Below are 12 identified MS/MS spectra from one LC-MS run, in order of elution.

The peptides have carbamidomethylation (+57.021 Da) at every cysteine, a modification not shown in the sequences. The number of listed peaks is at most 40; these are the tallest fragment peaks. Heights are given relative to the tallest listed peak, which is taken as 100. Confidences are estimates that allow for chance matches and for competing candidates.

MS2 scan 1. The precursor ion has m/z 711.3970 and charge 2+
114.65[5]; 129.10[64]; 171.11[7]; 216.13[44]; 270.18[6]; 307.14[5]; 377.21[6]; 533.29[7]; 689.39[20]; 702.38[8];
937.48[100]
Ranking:
1. GIVSKPSPQQQPR	very likely, 90%
Molecular formula: C61H104N20O19
Matched intensity: 66%
Cleavages seen: 5 of 12
Observed mass: 1420.779 Da
Fragment matches:
| m/z | ion |
|---|---|
| 171.11 | b2 |
| 216.13 | int. SK |
| 270.18 | b3 |
| 377.21 | y6++ |
| 533.29 | y9++ |
| 702.38 | parent-H2O++ |
| 937.48 | y8 |

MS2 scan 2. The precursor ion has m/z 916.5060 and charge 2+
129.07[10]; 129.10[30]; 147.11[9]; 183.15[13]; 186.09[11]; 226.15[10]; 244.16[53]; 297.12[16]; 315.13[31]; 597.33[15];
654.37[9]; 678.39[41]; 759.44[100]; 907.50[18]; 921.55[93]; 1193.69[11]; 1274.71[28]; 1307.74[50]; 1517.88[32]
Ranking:
1. EGQPLGGSGKPAGPGGLKPK	very likely, 90%
Molecular formula: C80H134N24O25
Matched intensity: 83%
Cleavages seen: 6 of 19
Observed mass: 1830.997 Da
Fragment matches:
| m/z | ion |
|---|---|
| 129.07 | int. AG |
| 129.10 | y1-H2O |
| 147.11 | y1 |
| 186.09 | int. GQ |
| 226.15 | y2-H2O |
| 244.16 | y2 |
| 297.12 | b3-H2O |
| 315.13 | b3 |
| 654.37 | y15++ |
| 759.44 | y17++ |
| 907.50 | parent-H2O++ |
| 921.55 | y10 |
| 1193.69 | y13 |
| 1307.74 | y15 |
| 1517.88 | y17 |

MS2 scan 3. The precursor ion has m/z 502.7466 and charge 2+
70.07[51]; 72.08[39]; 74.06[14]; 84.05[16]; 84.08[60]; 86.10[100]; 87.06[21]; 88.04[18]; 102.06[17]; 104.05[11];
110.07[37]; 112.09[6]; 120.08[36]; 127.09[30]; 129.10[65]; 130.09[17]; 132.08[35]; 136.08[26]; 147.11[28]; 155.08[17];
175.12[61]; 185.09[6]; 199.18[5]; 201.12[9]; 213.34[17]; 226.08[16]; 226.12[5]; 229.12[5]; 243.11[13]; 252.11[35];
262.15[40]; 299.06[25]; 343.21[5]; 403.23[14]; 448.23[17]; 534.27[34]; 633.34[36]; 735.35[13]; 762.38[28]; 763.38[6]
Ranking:
1. NQEVMLDR	near certain, 99%
Molecular formula: C40H69N13O15S
Matched intensity: 42%
Cleavages seen: 5 of 7
Observed mass: 1003.479 Da
Fragment matches:
| m/z | ion |
|---|---|
| 72.08 | imm. V |
| 84.05 | imm. E-H2O |
| 86.10 | imm. L/I |
| 87.06 | a1 |
| 88.04 | imm. D |
| 102.06 | imm. E |
| 104.05 | imm. M |
| 112.09 | imm. R-NH3 |
| 175.12 | y1 |
| 226.08 | b2-NH3 |
| 243.11 | b2 |
| 403.23 | y3 |
| 534.27 | y4 |
| 633.34 | y5 |
| 762.38 | y6 |

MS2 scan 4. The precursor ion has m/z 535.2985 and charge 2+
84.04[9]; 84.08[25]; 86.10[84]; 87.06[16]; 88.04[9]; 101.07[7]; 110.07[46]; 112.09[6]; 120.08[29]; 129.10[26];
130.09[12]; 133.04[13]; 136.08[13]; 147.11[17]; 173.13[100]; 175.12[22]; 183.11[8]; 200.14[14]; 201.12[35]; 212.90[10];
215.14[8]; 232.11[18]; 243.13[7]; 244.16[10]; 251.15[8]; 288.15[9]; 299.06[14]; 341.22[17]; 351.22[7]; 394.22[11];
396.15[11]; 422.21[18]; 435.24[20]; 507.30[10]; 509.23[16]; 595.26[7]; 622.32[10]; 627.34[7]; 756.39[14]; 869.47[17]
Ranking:
1. SLLEEHITK	near certain, 99%
Molecular formula: C47H80N12O16
Matched intensity: 63%
Cleavages seen: 4 of 8
Observed mass: 1068.582 Da
Fragment matches:
| m/z | ion |
|---|---|
| 84.04 | imm. E-H2O |
| 84.08 | imm. K-NH3 |
| 86.10 | imm. L/I |
| 110.07 | imm. H |
| 129.10 | y1-H2O |
| 130.09 | y1-NH3 |
| 147.11 | y1 |
| 173.13 | a2 |
| 183.11 | b2-H2O |
| 201.12 | b2 |
| 215.14 | int. IT |
| 251.15 | int. HI |
| 396.15 | int. EEH |
| 435.24 | y7++ |
| 509.23 | int. LEEH |
| 627.34 | y5 |
| 756.39 | y6 |
| 869.47 | y7 |

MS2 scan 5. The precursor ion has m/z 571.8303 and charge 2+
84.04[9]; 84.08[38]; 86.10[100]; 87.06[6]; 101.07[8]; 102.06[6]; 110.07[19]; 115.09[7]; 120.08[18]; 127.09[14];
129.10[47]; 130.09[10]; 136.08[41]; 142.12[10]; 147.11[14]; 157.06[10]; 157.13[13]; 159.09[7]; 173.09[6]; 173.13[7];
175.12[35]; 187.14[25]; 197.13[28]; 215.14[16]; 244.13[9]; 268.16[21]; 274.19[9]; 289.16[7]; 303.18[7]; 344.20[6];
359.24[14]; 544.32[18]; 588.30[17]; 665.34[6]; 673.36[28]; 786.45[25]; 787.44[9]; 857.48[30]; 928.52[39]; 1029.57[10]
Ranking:
1. LTAALEQLQR	near certain, 99%
Molecular formula: C49H87N15O16
Matched intensity: 56%
Cleavages seen: 8 of 9
Observed mass: 1141.646 Da
Fragment matches:
| m/z | ion |
|---|---|
| 84.04 | imm. E-H2O |
| 86.10 | imm. L/I |
| 101.07 | imm. Q |
| 102.06 | imm. E |
| 173.09 | int. TA |
| 175.12 | y1 |
| 187.14 | a2 |
| 197.13 | b2-H2O |
| 215.14 | b2 |
| 244.13 | int. TAA |
| 268.16 | b3-H2O |
| 303.18 | y2 |
| 544.32 | y4 |
| 673.36 | y5 |
| 786.45 | y6 |
| 857.48 | y7 |
| 928.52 | y8 |
| 1029.57 | y9 |

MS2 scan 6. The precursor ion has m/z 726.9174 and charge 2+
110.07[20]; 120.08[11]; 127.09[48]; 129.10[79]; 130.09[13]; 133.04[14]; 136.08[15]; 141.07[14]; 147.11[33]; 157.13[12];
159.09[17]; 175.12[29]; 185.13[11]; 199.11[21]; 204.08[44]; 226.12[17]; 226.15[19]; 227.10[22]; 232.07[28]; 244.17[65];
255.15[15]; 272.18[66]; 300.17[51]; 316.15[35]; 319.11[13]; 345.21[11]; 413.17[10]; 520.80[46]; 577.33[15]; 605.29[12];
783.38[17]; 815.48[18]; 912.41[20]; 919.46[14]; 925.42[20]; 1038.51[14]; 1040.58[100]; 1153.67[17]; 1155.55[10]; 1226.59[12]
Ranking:
1. WLLPQQSSKPLR	very likely, 90%
Molecular formula: C67H109N19O17
Matched intensity: 32%
Cleavages seen: 3 of 11
Observed mass: 1451.820 Da
Fragment matches:
| m/z | ion |
|---|---|
| 159.09 | imm. W |
| 175.12 | y1 |
| 272.18 | a2 |
| 300.17 | b2 |
| 520.80 | y9++ |
| 577.33 | y10++ |
| 1040.58 | y9 |
| 1153.67 | y10 |

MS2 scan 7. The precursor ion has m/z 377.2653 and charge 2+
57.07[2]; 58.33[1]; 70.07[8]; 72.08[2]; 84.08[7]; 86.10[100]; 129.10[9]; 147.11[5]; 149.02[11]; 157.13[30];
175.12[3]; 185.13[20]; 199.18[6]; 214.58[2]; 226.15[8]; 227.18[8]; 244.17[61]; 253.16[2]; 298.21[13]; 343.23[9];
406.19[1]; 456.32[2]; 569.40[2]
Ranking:
1. LAILVPK	near certain, 99%
Molecular formula: C37H68N8O8
Matched intensity: 93%
Cleavages seen: 5 of 6
Observed mass: 752.516 Da
Fragment matches:
| m/z | ion |
|---|---|
| 70.07 | imm. P |
| 72.08 | imm. V |
| 84.08 | imm. K-NH3 |
| 86.10 | imm. L/I |
| 129.10 | y1-H2O |
| 147.11 | y1 |
| 157.13 | a2 |
| 185.13 | b2 |
| 199.18 | int. IL-CO |
| 226.15 | y2-H2O |
| 227.18 | int. IL |
| 244.17 | y2 |
| 298.21 | b3 |
| 343.23 | y3 |
| 456.32 | y4 |
| 569.40 | y5 |

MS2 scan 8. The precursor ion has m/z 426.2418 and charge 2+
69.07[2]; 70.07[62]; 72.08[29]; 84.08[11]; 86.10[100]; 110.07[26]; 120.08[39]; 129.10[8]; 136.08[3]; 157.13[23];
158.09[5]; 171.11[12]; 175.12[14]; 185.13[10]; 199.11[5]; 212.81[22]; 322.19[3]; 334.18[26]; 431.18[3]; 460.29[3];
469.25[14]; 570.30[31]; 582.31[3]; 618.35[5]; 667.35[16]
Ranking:
1. IAPTFFR	near certain, 99%
Molecular formula: C42H62N10O9
Matched intensity: 76%
Cleavages seen: 5 of 6
Observed mass: 850.469 Da
Fragment matches:
| m/z | ion |
|---|---|
| 70.07 | imm. P |
| 86.10 | imm. L/I |
| 120.08 | imm. F |
| 157.13 | a2 |
| 158.09 | y1-NH3 |
| 171.11 | int. PT-CO |
| 175.12 | y1 |
| 185.13 | b2 |
| 199.11 | int. PT |
| 322.19 | y2 |
| 334.18 | y5++ |
| 469.25 | y3 |
| 570.30 | y4 |
| 667.35 | y5 |

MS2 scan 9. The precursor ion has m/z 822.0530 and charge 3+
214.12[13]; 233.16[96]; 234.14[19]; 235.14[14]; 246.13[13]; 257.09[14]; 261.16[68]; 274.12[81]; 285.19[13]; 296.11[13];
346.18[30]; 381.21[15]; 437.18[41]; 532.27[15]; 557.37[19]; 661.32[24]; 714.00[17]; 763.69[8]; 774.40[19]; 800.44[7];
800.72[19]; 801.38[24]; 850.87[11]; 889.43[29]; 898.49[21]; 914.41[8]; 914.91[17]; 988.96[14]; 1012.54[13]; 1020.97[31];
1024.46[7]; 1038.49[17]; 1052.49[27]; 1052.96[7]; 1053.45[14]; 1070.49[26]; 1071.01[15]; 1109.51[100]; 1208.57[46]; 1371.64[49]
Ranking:
1. LFVGGVKDDM[Oxidation]SEDM[Oxidation]IREEFSK	very likely, 90%
Molecular formula: C105H166N26O38S2
Matched intensity: 31%
Cleavages seen: 5 of 20
Observed mass: 2463.137 Da
Fragment matches:
| m/z | ion |
|---|---|
| 214.12 | int. VGG |
| 233.16 | a2 |
| 234.14 | y2 |
| 261.16 | b2 |
| 285.19 | int. GVK |
| 381.21 | y3 |
| 800.72 | parent-CH4SO+++ |
| 1020.97 | y18-CH4SO++ |
| 1024.46 | y17++ |
| 1038.49 | y8-NH3 |
| 1052.96 | y18++ |
| 1053.45 | y18++ iso1 |
Likely interfering peptide: LCYVGYDIEQEQK, charge 2, m/z 822.88; its peaks: b2 274.12, b3 437.18, y4 532.27, y5 661.32, y6 774.40, y7 889.43, y8 1052.49, y9 1109.51, y10 1208.57, y11 1371.64

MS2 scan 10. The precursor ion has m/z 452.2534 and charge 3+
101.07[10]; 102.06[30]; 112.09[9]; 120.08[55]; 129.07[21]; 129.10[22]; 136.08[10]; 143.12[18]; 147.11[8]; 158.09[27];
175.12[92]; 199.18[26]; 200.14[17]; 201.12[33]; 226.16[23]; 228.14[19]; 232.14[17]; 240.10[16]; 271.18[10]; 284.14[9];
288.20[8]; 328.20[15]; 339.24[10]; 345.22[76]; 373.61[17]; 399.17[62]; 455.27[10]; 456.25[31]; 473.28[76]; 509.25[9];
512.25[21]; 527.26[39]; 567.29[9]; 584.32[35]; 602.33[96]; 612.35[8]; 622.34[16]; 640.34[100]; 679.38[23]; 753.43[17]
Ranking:
1. KPWDLIEQGLR	near certain, 99%
Molecular formula: C62H99N17O17
Matched intensity: 71%
Cleavages seen: 8 of 10
Observed mass: 1353.738 Da
Fragment matches:
| m/z | ion |
|---|---|
| 101.07 | imm. Q |
| 102.06 | imm. E |
| 112.09 | imm. R-NH3 |
| 158.09 | y1-NH3 |
| 175.12 | y1 |
| 226.16 | b2 |
| 271.18 | y2-NH3 |
| 288.20 | y2 |
| 328.20 | y3-NH3 |
| 345.22 | y3 |
| 399.17 | int. PWD |
| 455.27 | y4-H2O |
| 456.25 | y4-NH3 |
| 473.28 | y4 |
| 509.25 | b4-H2O |
| 512.25 | int. PWDL |
| 527.26 | b4 |
| 584.32 | y5-H2O |
| 602.33 | y5 |
| 612.35 | a5 |
| 622.34 | b5-H2O |
| 640.34 | b5 |
| 753.43 | b6 |

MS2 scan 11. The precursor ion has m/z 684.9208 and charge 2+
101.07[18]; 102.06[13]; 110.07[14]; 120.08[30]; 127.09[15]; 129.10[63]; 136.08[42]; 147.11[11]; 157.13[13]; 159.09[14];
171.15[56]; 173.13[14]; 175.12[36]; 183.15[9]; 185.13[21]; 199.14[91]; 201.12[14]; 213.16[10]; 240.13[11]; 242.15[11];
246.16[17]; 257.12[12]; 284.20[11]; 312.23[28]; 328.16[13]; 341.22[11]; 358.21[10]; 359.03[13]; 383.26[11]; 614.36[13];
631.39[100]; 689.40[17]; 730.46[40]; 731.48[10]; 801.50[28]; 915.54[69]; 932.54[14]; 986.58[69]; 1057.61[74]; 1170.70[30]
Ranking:
1. VVIAANAVPIFVR	near certain, 99%
Molecular formula: C65H109N17O15
Matched intensity: 70%
Cleavages seen: 8 of 12
Observed mass: 1367.827 Da
Fragment matches:
| m/z | ion |
|---|---|
| 120.08 | imm. F |
| 157.13 | int. IA-CO |
| 171.15 | a2 |
| 175.12 | y1 |
| 185.13 | int. IA |
| 199.14 | b2 |
| 213.16 | int. VI |
| 257.12 | int. AAN |
| 284.20 | int. VIA |
| 312.23 | b3 |
| 328.16 | int. AANA |
| 358.21 | int. PIF |
| 383.26 | b4 |
| 614.36 | y5-NH3 |
| 631.39 | y5 |
| 730.46 | y6 |
| 801.50 | y7 |
| 915.54 | y8 |
| 986.58 | y9 |
| 1057.61 | y10 |
| 1170.70 | y11 |

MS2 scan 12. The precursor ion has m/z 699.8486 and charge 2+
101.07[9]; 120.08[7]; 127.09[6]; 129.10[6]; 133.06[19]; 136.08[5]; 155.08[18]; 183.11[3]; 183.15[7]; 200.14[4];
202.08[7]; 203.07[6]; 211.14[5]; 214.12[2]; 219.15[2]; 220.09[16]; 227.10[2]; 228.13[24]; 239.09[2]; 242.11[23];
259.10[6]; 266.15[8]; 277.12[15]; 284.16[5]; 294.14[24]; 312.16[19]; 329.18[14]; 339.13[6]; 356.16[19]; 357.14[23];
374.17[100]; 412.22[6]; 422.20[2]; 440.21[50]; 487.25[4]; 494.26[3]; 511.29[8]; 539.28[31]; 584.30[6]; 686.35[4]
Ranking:
1. [Gln->pyro-Glu]-QTVQVFEPLPGSN	near certain, 99%
Molecular formula: C63H95N15O21
Matched intensity: 93%
Cleavages seen: 10 of 12
Observed mass: 1397.683 Da
Fragment matches:
| m/z | ion |
|---|---|
| 101.07 | imm. Q |
| 120.08 | imm. F |
| 127.09 | int. PG-CO |
| 133.06 | y1 |
| 155.08 | int. PG |
| 183.15 | int. PL-CO |
| 200.14 | int. VQ-CO |
| 202.08 | y2-H2O |
| 203.07 | y2-NH3 |
| 211.14 | int. PL |
| 220.09 | y2 |
| 227.10 | int. EP |
| 228.13 | int. VQ |
| 242.11 | int. PGS |
| 259.10 | y3-H2O |
| 277.12 | y3 |
| 284.16 | a3 |
| 294.14 | b3-H2O |
| 312.16 | b3 |
| 329.18 | int. TVQ |
| 356.16 | y4-H2O |
| 357.14 | y4-NH3 |
| 374.17 | y4 |
| 412.22 | a4 |
| 422.20 | b4-H2O |
| 440.21 | b4 |
| 487.25 | y5 |
| 511.29 | a5 |
| 539.28 | b5 |
| 584.30 | y6 |
| 686.35 | b6 |

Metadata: The sample is from Dreissena polymorpha. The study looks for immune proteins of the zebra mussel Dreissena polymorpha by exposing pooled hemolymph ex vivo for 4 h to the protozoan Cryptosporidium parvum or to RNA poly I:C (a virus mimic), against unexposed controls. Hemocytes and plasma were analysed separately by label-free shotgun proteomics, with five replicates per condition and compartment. The protease here was trypsin. Run on Q Exactive HF.